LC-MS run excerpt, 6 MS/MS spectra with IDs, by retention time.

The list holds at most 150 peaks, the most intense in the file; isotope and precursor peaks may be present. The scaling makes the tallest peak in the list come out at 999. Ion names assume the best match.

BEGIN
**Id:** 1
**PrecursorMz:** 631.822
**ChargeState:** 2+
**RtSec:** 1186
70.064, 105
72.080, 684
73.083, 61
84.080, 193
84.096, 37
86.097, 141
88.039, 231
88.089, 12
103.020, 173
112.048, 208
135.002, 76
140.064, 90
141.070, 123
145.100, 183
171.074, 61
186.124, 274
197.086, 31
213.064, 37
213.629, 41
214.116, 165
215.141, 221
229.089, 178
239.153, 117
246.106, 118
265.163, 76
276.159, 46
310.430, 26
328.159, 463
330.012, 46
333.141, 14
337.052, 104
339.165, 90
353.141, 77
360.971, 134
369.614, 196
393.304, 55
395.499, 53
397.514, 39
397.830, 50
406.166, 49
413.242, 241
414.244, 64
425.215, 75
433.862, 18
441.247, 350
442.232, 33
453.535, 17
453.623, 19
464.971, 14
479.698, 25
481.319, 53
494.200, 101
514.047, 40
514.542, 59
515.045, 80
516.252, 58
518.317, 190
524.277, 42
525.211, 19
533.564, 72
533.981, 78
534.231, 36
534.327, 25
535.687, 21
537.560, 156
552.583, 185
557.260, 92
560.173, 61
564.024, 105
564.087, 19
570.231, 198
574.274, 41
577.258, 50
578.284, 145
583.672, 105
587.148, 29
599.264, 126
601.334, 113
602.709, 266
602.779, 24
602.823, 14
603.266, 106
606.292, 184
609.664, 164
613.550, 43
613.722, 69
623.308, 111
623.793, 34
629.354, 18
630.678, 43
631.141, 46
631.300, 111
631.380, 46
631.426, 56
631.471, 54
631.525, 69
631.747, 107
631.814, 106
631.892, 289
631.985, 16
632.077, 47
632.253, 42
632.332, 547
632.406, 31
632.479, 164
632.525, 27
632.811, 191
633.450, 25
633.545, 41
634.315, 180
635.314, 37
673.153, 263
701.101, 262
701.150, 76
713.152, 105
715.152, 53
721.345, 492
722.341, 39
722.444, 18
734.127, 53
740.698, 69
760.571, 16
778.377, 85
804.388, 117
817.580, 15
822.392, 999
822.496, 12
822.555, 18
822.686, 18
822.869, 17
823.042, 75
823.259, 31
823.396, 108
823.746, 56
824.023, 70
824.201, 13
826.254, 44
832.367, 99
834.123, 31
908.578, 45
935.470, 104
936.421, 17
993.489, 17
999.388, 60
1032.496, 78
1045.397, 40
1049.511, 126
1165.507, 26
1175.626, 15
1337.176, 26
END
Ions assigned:
- y6+, 634.315
- y7+, 721.345
- y8+, 822.392
- y9+, 935.470
- y10+, 1049.511
- b2+, 214.116
- b3+, 328.159
- b4+, 441.247
- y8-H2O+, 804.388
- y10-NH3+, 1032.496
- y10-H2O++, 516.252
- b5-H2O+, 524.277
- a2+, 186.124
- p-NH3++, 623.308
- p++, 631.814
- internal TSG, 246.106
- imm(V), 72.080
- imm(L/I), 86.097
- imm(V) 13C, 73.083
- y6+ 13C, 635.314
Match: VNNITSGTAETR - strong, 90%
Chemical formula: C50H87N17O21; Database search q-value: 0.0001; Stretches of unproven order: V1-N2, G7-R12

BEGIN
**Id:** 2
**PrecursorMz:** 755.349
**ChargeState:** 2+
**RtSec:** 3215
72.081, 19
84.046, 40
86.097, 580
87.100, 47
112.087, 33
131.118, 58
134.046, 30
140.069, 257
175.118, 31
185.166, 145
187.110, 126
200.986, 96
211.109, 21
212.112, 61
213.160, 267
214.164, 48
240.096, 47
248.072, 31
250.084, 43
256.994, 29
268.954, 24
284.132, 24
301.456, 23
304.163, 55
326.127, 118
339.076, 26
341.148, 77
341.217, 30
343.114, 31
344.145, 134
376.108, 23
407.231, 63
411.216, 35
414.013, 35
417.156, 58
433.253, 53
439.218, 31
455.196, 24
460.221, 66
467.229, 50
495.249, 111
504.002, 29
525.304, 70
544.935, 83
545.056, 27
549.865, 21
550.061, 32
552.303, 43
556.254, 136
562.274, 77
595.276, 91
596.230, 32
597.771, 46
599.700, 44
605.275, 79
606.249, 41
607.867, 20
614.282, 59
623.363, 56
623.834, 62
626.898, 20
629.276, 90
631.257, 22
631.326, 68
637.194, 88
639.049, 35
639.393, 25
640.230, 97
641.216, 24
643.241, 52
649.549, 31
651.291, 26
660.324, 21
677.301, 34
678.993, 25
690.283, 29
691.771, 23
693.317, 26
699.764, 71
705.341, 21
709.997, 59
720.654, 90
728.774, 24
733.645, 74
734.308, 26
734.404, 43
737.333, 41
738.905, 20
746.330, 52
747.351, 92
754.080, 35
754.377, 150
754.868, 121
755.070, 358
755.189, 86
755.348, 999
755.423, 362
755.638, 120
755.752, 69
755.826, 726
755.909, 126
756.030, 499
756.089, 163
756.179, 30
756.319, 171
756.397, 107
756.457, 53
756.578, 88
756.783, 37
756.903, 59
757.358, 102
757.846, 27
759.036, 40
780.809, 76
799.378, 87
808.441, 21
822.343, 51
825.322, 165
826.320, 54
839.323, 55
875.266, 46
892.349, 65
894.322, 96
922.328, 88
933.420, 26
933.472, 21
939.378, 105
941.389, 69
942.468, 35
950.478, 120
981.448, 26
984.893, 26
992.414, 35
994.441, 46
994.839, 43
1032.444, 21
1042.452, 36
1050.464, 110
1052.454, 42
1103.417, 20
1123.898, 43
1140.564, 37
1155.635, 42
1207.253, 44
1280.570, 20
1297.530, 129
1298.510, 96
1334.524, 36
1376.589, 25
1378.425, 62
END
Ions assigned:
- y1+, 175.118
- y2+, 304.163
- y3+, 467.229
- y4+, 595.276
- y6+, 825.322
- y7+, 939.378
- y8+, 1052.454
- y10+, 1280.570
- b3+, 344.145
- b7+, 799.378
- b9+, 1042.452
- b2-H2O+, 211.109
- b3-H2O+, 326.127
- b4-H2O+, 439.218
- b5-H2O+, 552.303
- p-NH3++, 746.330
- internal LLN, 341.217
- imm(V), 72.081
- imm(L/I), 86.097
- imm(R-NH3), 112.087
- imm(L/I) 13C, 87.100
- y6+ 13C, 826.320
Match: EVDLLNDDQYER as its M+1 isotope - strong, 85%; alternatively another sequence or form - very weak, 15%
Chemical formula: C63H97N17O26; Stretches of unproven order: E1-V2
Probably mixed in: IVSC(+57.02)LDEHPPLDD/2 at m/z 755.35, with y1+ 134.046, b2+ 213.160, b4+ 460.221, y5+ 556.254, y6+ 693.317, y9+ 1050.464, y11+ 1297.530

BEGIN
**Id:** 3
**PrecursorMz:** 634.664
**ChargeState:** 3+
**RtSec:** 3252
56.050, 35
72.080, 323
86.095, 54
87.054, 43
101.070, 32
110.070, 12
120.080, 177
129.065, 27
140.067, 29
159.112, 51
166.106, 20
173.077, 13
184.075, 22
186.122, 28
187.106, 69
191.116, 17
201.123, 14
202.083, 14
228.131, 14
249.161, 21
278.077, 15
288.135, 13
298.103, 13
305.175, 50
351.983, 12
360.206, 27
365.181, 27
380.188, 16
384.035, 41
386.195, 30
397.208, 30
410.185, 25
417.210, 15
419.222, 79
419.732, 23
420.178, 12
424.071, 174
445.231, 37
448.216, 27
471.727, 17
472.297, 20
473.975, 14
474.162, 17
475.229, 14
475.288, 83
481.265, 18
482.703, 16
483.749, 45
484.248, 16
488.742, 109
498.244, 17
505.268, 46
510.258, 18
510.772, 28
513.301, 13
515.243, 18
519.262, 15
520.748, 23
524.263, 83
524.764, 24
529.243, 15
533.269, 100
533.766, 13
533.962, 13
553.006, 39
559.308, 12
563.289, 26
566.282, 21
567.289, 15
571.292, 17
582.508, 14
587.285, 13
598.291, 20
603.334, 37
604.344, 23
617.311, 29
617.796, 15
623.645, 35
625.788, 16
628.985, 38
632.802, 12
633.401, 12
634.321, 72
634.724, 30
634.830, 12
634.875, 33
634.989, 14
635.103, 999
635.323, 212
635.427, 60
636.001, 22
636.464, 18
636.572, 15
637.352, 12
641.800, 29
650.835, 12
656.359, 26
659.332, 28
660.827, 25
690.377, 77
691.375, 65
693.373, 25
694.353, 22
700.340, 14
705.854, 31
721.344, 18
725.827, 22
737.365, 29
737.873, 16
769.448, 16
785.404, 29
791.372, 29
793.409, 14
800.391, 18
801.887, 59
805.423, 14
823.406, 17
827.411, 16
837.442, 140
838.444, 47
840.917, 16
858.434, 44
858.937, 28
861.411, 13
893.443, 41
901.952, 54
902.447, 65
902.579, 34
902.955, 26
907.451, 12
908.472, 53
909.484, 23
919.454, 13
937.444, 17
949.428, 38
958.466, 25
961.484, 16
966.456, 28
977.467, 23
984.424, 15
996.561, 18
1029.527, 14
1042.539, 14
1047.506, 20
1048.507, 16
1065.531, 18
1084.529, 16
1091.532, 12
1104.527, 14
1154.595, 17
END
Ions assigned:
- y3+, 305.175
- y5+, 475.288
- y6+, 603.334
- y7+, 690.377
- y8+, 837.442
- y8++, 419.222
- y9+, 908.472
- y14++, 737.365
- y15++, 801.887
- y16++, 858.434
- y17++, 901.952
- b2+, 187.106
- b5+, 566.282
- b7+, 793.409
- b7++, 397.208
- b8+, 907.451
- b10+, 1065.531
- b10++, 533.269
- y2-H2O+, 186.122
- y4-NH3++, 201.123
- y11-H2O+, 1091.532
- y17-NH3++, 893.443
- b8-H2O++, 445.231
- b9-NH3+, 977.467
- b9-H2O++, 488.742
- b10-H2O+, 1047.506
- b10-H2O++, 524.263
- b11-NH3++, 598.291
- b12-NH3++, 641.800
- b16-H2O++, 840.917
- a2+, 159.112
- p-NH3+++, 628.985
- internal VQ, 228.131
- internal LEH, 380.188
- imm(V), 72.080
- imm(L/I), 86.095
- imm(N), 87.054
- imm(Q), 101.070
- imm(H), 110.070
- imm(F), 120.080
- b10-H2O++ 13C, 524.764
- b10++ 13C, 533.766
- b5+ 13C, 567.289
- y7+ 13C, 691.375
- y14++ 13C, 737.873
- y8+ 13C, 838.444
- y16++ 13C, 858.937
- y17++ 13C, 902.447
- y17++ 13C2, 902.955
- b10-H2O+ 13C, 1048.507
Match: VSLEHVQNSAFSQGITGK - very strong, 99%
Chemical formula: C82H132N24O28; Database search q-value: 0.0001; Stretches of unproven order: V6-Q7, G14-I15, T16-K18

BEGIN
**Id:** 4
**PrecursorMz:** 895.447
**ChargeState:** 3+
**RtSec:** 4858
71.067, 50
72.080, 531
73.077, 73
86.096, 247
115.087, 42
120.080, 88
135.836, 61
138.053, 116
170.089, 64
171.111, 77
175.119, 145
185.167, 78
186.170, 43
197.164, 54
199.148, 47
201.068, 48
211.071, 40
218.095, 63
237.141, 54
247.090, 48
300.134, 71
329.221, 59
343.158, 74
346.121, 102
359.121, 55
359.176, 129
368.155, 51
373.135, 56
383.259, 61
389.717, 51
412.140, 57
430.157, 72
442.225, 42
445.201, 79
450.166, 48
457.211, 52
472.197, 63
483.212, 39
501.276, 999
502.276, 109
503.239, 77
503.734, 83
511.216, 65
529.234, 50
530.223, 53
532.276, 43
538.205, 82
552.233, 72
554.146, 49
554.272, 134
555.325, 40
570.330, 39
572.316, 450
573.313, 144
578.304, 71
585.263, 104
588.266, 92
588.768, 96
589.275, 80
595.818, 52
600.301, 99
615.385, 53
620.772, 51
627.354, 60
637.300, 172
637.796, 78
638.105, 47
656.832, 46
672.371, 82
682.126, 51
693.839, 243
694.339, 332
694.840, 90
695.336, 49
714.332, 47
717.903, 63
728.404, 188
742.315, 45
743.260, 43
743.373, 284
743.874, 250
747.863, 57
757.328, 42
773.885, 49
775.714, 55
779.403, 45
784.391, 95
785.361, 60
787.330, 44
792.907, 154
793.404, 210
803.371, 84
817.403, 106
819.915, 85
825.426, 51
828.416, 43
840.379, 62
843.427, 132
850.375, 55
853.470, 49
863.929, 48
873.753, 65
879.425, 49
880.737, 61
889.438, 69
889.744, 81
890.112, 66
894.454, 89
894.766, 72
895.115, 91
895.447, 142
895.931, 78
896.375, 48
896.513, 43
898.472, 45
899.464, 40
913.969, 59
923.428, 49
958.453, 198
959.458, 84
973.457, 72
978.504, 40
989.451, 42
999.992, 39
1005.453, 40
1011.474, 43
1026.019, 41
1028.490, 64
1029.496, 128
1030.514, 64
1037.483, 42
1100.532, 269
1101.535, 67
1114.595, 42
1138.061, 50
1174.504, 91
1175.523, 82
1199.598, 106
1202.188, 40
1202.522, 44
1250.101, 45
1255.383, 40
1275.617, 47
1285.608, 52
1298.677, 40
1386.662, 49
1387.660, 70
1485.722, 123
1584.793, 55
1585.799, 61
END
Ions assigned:
- y1+, 175.119
- y4+, 501.276
- y5+, 572.316
- y7+, 728.404
- y8+, 843.427
- y9+, 958.453
- y10+, 1029.496
- y11+, 1100.532
- y12+, 1199.598
- y12++, 600.301
- y13+, 1298.677
- b3+, 359.176
- b8+, 803.371
- b12+, 1174.504
- b14+, 1386.662
- b15+, 1485.722
- b16+, 1584.793
- y8-H2O+, 825.426
- y10-H2O+, 1011.474
- b8-H2O+, 785.361
- a2+, 218.095
- p-H2O+++, 889.438
- p+++, 895.447
- internal AV, 171.111
- internal DGVA, 343.158
- internal ADDG, 359.121
- internal AADD, 373.135
- imm(V), 72.080
- imm(L/I), 86.096
- y4+ 13C, 502.276
- y9+ 13C, 959.458
- y11+ 13C, 1101.535
- b14+ 13C, 1387.660
- b16+ 13C, 1585.799
Match: NMITGASQADNAVLVVAADDGVAPQTR - very strong, 99%
Chemical formula: C111H186N34O41S; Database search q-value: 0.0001; Stretches of unproven order: N1-I3, T4-Q8, A9-A12, V13-L14, G21-V22, P24-T26

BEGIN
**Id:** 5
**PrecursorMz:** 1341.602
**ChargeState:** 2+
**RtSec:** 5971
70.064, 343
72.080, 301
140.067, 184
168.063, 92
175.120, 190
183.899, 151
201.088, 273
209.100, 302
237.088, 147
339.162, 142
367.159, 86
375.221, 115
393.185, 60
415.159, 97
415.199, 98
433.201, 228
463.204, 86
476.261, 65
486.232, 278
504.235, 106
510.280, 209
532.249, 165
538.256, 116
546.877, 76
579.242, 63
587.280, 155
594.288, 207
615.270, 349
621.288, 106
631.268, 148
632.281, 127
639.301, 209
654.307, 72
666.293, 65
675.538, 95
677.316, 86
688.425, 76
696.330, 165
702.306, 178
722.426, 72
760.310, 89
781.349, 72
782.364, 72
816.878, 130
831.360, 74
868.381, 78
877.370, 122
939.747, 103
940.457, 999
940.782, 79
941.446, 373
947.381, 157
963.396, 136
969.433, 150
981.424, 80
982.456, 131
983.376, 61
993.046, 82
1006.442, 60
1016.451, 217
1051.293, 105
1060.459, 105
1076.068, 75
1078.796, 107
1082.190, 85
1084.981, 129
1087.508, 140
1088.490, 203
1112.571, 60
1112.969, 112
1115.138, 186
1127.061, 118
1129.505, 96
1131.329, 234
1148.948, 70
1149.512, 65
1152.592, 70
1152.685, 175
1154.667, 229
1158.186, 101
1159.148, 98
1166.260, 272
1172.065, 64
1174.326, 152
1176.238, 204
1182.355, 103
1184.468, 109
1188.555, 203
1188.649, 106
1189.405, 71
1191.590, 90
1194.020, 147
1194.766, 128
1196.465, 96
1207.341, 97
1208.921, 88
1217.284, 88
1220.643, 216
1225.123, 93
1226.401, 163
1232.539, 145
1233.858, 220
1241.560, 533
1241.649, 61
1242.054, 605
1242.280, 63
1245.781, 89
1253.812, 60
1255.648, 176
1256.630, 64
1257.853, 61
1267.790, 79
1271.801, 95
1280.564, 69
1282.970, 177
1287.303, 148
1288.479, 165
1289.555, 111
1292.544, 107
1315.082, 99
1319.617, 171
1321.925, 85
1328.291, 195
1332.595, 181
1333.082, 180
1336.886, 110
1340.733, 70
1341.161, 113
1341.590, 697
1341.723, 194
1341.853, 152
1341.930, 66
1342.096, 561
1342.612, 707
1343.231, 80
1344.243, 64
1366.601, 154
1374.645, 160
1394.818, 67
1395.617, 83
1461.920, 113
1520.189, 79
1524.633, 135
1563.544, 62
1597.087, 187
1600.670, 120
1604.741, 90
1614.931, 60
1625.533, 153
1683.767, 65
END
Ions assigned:
- y1+, 175.120
- y4+, 538.256
- y5+, 639.301
- y6+, 696.330
- y8+, 940.457
- y9+, 1087.508
- y10+, 1188.555
- y12+, 1374.645
- y14+, 1604.741
- y20++, 1149.512
- y22++, 1241.560
- b2+, 201.088
- b5+, 532.249
- b9+, 981.424
- y5-H2O+, 621.288
- y15-H2O+, 1683.767
- y18-H2O++, 1016.451
- y22-H2O++, 1232.539
- b4-H2O+, 367.159
- b6-H2O+, 615.270
- b7-H2O+, 702.306
- b10-H2O+, 1060.459
- p-H2O++, 1332.595
- imm(P), 70.064
- y22++ 13C, 1242.054
Match: EAPSFTSFNPTEGETFPFGTSEFR - strong, 90%
Chemical formula: C122H168N28O41; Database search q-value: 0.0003; Stretches of unproven order: E1-A2, P3-S4, T6-N9, T11-E12, G13-E14, P17-F18, S21-F23

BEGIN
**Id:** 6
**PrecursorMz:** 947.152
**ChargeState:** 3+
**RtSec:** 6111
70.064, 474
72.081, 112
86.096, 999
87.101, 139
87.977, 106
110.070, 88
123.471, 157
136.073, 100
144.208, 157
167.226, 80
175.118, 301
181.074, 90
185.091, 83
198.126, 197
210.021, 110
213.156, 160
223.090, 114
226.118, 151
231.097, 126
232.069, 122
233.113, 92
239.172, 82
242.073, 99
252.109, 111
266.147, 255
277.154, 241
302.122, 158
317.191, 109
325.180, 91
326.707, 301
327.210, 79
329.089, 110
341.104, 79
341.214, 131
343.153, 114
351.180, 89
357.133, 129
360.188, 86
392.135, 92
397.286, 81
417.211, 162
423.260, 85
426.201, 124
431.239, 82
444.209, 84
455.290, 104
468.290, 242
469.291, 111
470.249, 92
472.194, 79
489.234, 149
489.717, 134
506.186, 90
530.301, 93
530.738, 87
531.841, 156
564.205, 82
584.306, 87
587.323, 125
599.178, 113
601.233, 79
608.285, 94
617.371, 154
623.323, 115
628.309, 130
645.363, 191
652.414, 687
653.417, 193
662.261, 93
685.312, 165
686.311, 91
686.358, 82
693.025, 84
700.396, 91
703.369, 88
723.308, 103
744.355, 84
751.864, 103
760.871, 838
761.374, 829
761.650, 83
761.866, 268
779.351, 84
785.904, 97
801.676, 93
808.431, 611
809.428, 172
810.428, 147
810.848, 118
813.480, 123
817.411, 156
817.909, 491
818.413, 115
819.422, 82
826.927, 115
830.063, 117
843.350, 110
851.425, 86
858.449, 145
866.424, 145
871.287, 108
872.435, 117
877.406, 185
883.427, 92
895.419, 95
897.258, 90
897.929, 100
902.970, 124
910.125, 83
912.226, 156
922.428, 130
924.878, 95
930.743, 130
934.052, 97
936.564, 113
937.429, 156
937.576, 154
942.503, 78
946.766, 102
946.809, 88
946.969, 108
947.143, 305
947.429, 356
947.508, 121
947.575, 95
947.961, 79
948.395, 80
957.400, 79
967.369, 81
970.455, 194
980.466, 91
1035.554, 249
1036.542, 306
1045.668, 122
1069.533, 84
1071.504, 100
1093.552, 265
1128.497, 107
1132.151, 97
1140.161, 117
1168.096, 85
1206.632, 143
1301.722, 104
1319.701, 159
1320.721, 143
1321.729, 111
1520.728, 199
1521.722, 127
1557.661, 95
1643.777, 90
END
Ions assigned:
- y1+, 175.118
- y3+, 317.191
- y4+, 431.239
- y6+, 645.363
- y7+, 808.431
- y10+, 1035.554
- y15+, 1520.728
- y15++, 760.871
- y16++, 817.411
- b2+, 277.154
- b6+, 703.369
- b7+, 866.424
- b9+, 1036.542
- b10+, 1093.552
- b11+, 1206.632
- b12+, 1319.701
- y15-H2O++, 751.864
- b3-H2O+, 360.188
- b4-H2O+, 489.234
- b12-H2O+, 1301.722
- internal PVYG, 417.211
- imm(P), 70.064
- imm(V), 72.081
- imm(L/I), 86.096
- imm(Y), 136.073
- imm(L/I) 13C, 87.101
- y15++ 13C, 761.374
- y7+ 13C, 809.428
- y7+ 13C2, 810.428
- y15+ 13C, 1521.722
Match: IYTEPVYGLGILPGSDEGGIYTLNAAR - strong, 90%
Chemical formula: C129H199N31O41; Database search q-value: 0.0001; Stretches of unproven order: I1-Y2, T3-V6, G8-L9, P13-E17, G18-I20, T22-L23

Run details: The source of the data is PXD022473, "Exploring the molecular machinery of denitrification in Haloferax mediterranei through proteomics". Source organism: Haloferax mediterranei ATCC 33500. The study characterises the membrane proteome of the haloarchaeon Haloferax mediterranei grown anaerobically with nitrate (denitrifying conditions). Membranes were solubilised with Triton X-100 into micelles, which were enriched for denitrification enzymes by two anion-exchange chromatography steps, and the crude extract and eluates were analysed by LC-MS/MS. Recorded for this sample: strain: R-4 (ATCC 33500); material: membrane fraction (detergent micelles); genotype: wild type; treatment: anaerobic with 50 mM nitrate (denitrifying); time: 6 days anaerobic incubation; medium: 20% salt water with 0.5% yeast extract; extract: Triton X-100 solubilised membrane proteins; method: reversed-phase peptide LC, positive ESI QTOF, Auto MS/MS. Peptides were produced with trypsin as the protease. Tandem mass spectra were obtained by CID.